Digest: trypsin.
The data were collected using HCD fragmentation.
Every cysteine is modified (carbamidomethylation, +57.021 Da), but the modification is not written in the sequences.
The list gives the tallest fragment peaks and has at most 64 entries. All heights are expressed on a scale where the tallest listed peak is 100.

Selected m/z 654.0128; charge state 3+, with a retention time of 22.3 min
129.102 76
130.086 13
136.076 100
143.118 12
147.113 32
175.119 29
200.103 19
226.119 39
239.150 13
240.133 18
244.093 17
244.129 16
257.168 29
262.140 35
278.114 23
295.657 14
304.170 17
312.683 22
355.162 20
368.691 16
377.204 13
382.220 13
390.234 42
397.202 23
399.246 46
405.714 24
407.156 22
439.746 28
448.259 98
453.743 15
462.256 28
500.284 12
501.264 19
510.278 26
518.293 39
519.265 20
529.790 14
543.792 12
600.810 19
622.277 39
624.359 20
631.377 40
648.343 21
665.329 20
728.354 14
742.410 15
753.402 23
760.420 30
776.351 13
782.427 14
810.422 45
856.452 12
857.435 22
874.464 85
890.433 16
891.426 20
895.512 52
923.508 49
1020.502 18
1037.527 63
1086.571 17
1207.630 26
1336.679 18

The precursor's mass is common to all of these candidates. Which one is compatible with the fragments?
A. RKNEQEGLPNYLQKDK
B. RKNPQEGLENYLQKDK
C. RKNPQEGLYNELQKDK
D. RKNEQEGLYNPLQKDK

Answer: C, RKNPQEGLYNELQKDK.

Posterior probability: 0.99
Assignments: 147.113 -> y1; 262.140 -> y2; 390.234 -> y3; 518.293 -> y4; 631.377 -> y5; 760.420 -> y6; 874.464 -> y7; 1037.527 -> y8; 519.265 -> y8++; 1207.630 -> y10; 1336.679 -> y11; 399.246 -> b3; 624.359 -> b5; 312.683 -> b5++; 753.402 -> b6; 377.204 -> b6++; 810.422 -> b7; 405.714 -> b7++; 923.508 -> b8; 462.256 -> b8++; 1086.571 -> b9; 543.792 -> b9++; 600.810 -> b10++; 665.329 -> b11++; 129.102 -> y1-H2O; 130.086 -> y1-NH3; 244.129 -> y2-H2O; 500.284 -> y4-H2O; 501.264 -> y4-NH3; 742.410 -> y6-H2O; 856.452 -> y7-H2O; 857.435 -> y7-NH3; 1020.502 -> y8-NH3; 382.220 -> b3-NH3; 304.170 -> b5-NH3++; 368.691 -> b6-NH3++; 397.202 -> b7-NH3++; 453.743 -> b8-NH3++; 782.427 -> a7; 895.512 -> a8; 648.343 -> prec-NH3+++; 226.119 -> PQ internal; 244.093 -> NE internal; 278.114 -> YN internal; 355.162 -> PQE internal; 407.156 -> YNE internal; 136.076 -> immonium Y